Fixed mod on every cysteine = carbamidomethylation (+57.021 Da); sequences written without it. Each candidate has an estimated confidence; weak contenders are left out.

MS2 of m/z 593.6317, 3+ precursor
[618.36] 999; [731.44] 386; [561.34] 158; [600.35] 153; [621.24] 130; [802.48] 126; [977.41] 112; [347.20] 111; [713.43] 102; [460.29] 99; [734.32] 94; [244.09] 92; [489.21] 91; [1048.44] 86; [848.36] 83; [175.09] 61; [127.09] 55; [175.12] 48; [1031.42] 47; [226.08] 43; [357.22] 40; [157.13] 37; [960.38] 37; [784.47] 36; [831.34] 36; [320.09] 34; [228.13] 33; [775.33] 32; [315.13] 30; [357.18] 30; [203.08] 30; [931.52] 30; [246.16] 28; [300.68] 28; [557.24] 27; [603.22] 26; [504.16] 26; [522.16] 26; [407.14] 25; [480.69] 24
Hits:
#1 AMGM(+15.99)DVLNEAIGTLTAR | 0.90
#2 AM(+15.99)GMDVLNEAIGTLTAR | 0.05
Same sequence; the site is what is uncertain.
Molecular formula: C73H127N21O26S2
Share of listed intensity explained: 93%
Cleavages seen: 14 of 16
Protein match: Amyloid-beta A4 precursor protein-binding family B member 3 (APBB3, O95704)
Location: 304-320
Species: Homo sapiens
Order not shown by the fragments: A1-M2, G3-M4
Marked peaks (top candidate):
[618.36] 999 (y6); [731.44] 386 (y7); [561.34] 158 (y5); [600.35] 153 (y6-18); [621.24] 130 (b6); [802.48] 126 (y8); [977.41] 112 (b9); [347.20] 111 (y3); [713.43] 102 (y7-18); [460.29] 99 (y4); [734.32] 94 (b7); [244.09] 92 (internal NE); [489.21] 91 (?); [1048.44] 86 (b10); [848.36] 83 (b8); [175.09] 61 (a2); [127.09] 55 (?); [175.12] 48 (y1); [1031.42] 47 (b10-17); [226.08] 43 (internal NE-18); [357.22] 40 (y7-18^2); [157.13] 37 (?); [960.38] 37 (b9-17); [784.47] 36 (y8-18); [831.34] 36 (b8-17); [320.09] 34 (internal GM(+15.99)D); [228.13] 33 (internal LN); [775.33] 32 (?); [315.13] 30 (internal NEA); [357.18] 30 (internal LNE); [203.08] 30 (b2); [931.52] 30 (y9); [246.16] 28 (y2); [300.68] 28 (y6-18^2); [557.24] 27 (b6-64); [603.22] 26 (?); [504.16] 26 (b5-18); [522.16] 26 (b5); [407.14] 25 (b4); [480.69] 24 (?)

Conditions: The sample analysed here came from Homo sapiens. Digestion of the proteins employed trypsin. The fragmentation method was HCD.